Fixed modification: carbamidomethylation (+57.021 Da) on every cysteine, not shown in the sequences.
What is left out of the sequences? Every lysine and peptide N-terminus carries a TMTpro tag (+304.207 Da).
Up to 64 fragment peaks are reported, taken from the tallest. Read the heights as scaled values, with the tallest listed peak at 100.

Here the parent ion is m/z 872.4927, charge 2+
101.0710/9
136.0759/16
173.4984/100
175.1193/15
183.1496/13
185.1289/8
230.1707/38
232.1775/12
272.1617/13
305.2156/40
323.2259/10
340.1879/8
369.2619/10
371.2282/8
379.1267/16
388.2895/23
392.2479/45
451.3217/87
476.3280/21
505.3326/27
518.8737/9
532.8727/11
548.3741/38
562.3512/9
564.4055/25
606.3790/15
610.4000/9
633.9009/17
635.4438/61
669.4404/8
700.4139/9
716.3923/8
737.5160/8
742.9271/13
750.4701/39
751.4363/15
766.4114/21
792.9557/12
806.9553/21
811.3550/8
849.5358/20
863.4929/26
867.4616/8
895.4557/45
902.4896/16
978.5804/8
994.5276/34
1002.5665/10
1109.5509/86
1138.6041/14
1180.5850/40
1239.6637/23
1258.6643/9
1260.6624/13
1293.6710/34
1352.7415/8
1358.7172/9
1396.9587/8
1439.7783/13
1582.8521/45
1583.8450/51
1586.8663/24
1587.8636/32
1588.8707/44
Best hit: SLTCEVDALK 99%
Calculated mass: 1742.9734 Da
Mass error: -1.4 ppm
Intensity explained: 48%
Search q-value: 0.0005
Source protein: Vimentin (Vim, P20152)
Species: Mus musculus
Neutral mass: 1742.971 Da
Specificity: one end was not made by the enzyme
Residues the ladder does not order: none
What each peak is:
m/z 185.1289: internal AL
m/z 305.2156: cleaved tag
m/z 392.2479: b1
m/z 451.3217: y1
m/z 505.3326: b2
m/z 564.4055: y2
m/z 606.3790: b3
m/z 635.4438: y3
m/z 750.4701: y4
m/z 766.4114: b4
m/z 849.5358: y5
m/z 863.4929: p-H2O(2+)
m/z 867.4616: a5
m/z 895.4557: b5
m/z 978.5804: y6
m/z 994.5276: b6
m/z 1109.5509: b7
m/z 1138.6041: y7
m/z 1180.5850: b8
m/z 1239.6637: y8
m/z 1293.6710: b9
m/z 1352.7415: y9

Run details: The sample comes from Mus musculus. The enzyme used for digestion was trypsin. The spectra come from Orbitrap Fusion, and fragmentation was by HCD.